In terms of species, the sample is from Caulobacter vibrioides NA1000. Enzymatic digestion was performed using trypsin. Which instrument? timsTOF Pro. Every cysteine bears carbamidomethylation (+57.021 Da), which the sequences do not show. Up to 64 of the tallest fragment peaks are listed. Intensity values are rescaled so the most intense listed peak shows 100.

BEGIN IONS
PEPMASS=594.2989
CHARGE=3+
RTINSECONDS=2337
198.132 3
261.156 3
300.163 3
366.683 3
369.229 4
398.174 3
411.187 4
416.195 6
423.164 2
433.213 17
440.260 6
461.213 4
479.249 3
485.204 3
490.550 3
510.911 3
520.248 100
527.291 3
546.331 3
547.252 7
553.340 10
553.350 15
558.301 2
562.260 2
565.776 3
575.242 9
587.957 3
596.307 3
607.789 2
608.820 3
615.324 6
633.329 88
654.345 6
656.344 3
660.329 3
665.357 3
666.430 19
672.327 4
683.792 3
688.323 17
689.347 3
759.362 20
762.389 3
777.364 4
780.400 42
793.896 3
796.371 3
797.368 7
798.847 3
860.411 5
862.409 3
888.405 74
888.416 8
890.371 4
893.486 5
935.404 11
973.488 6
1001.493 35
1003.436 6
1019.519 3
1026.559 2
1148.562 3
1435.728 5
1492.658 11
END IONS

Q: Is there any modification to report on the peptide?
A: No, none.

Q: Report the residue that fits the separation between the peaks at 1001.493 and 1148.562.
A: The step is 147.069; phenylalanine (F) has residue mass 147.068 and matches it.

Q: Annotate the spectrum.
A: y4 = 433.213; y5 +S = 520.248; y6 +L = 633.329; y7 +F = 780.400; y8 +L = 893.486; b5 = 575.242; b6 +L = 688.323; b7 +A = 759.362; b8 +E = 888.405; b9 +L = 1001.493; b10 +F = 1148.562; y4-NH3 = 416.195; y6-H2O = 615.324; y7-H2O = 762.389; b10-H2O 2+ = 565.776; a6 = 660.329; a8 = 860.411; a9 = 973.488

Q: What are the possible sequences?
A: SDRSELAELFLSSNGR (99%)

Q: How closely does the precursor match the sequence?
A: Since the calculated m/z is 594.2990, the error works out to -0.2 ppm.

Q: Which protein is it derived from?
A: Conserved hypothetical membrane protein (CCNA_02260, A0A0H3C9Y9), residues 2 to 17.

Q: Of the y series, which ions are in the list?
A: y4, y5, y6, y7 and y8.